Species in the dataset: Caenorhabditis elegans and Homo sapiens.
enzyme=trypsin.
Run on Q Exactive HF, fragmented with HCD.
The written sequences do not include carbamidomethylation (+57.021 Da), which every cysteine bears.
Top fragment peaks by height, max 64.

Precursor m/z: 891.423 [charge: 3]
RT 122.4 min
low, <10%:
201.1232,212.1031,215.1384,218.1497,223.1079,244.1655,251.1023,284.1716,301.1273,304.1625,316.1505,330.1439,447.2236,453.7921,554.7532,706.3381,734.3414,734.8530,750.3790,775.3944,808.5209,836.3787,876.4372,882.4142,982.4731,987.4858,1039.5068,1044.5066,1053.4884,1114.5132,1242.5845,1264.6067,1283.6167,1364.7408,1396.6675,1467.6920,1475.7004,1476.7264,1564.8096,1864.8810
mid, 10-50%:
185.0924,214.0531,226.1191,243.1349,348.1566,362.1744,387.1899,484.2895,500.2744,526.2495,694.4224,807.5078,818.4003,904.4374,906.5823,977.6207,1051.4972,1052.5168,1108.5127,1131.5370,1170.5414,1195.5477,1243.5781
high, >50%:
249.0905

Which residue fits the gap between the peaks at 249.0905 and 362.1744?
Difference 113.0839, in line with leucine or isoleucine (L/I) (residue mass 113.0841).

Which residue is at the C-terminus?
K (lysine).

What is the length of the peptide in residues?
Number of residues: 23.

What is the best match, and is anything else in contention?
TM(ox)IPSYVTSNSPNNVFPTYMQHK (almost certain)

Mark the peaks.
{"y2": 284.1716, "y5": 706.3381, "y7": 904.4374, "y8": 1051.4972, "y8(2+)": 526.2495, "y10": 1264.6067, "y12": 1475.7004, "y15(2+)": 882.4142, "y16": 1864.8810, "y17(2+)": 982.4731, "b2": 249.0905, "b3": 362.1744, "b2-CH4SO": 185.0924, "int. PSY-H2O": 330.1439, "int. PSY": 348.1566, "int. PSYV": 447.2236}

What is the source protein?
ZZ-type domain-containing protein (sqst-1, Q22436, Caenorhabditis elegans), residues 230 to 252.

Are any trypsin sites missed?
The peptide contains none.

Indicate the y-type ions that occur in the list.
y2, y5, y7, y8, y10, y12, y15, y16 and y17.